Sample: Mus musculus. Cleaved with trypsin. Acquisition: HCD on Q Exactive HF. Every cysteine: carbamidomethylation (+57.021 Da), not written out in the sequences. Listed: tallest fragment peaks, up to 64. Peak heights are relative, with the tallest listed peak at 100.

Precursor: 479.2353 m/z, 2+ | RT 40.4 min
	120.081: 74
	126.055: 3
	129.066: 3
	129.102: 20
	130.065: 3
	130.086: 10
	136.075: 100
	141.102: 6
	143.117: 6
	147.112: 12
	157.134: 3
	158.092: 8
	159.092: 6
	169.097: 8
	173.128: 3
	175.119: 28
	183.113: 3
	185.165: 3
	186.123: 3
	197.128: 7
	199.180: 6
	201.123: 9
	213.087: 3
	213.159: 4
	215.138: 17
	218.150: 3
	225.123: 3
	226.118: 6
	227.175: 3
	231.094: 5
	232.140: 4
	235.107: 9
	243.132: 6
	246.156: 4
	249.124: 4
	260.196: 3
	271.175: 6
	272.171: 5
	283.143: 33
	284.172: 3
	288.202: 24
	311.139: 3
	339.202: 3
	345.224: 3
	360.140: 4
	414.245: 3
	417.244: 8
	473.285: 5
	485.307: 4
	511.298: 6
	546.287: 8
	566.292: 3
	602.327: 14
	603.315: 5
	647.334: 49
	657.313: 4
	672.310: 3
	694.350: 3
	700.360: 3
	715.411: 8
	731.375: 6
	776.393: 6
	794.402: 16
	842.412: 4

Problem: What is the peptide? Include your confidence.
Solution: YFTEELR
How sure: 0.99
Not ruled out: none found

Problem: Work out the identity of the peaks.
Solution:
imm(F)	120.081
imm(Y)	136.075
y_1-NH3	158.092
y_1	175.119
int. EL-CO	215.138
int. EL-H2O	225.123
int. EL	243.132
int. FT	249.124
y_2-NH3	271.175
a_2	283.143
y_2	288.202
b_2	311.139
int. TEE	360.140
y_3	417.244
y_4	546.287
y_5	647.334
y_6-H2O	776.393
y_6	794.402

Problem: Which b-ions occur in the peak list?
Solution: b2.

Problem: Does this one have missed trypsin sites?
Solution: No.

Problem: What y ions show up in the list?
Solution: y1, y2, y3, y4, y5 and y6.